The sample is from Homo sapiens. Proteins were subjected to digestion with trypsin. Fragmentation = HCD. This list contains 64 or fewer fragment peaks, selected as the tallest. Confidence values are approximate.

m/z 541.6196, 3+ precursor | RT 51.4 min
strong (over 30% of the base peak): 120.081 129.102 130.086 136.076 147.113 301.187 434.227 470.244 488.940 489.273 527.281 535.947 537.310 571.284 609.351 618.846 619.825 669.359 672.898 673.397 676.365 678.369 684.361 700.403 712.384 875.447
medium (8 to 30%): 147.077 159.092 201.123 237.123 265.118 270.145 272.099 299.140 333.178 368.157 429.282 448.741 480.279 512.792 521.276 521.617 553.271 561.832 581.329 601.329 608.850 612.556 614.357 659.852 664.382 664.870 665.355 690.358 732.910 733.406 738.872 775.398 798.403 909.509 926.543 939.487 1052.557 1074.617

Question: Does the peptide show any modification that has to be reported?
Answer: Yes, it is modified: carbamylation on the N-terminus.

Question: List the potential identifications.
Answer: [+43.0058]-DLIRHFNIHTGEK, 99%

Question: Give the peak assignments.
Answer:
129.102: y1-H2O
120.081: imm(F)
147.113: y1
434.227: y4
130.086: y1-NH3
678.369: b5
470.244: b7 2+
535.947: precursor-NH3 3+
571.284: y5
489.273: y12 3+ isotope
619.825: y10 2+
676.365: y11 2+
488.940: y12 3+
684.361: y6
738.872: b12 2+
333.178: y3
939.487: b7
553.271: y5-H2O
798.403: y7
1052.557: b8
733.406: y12 2+ isotope
732.910: y12 2+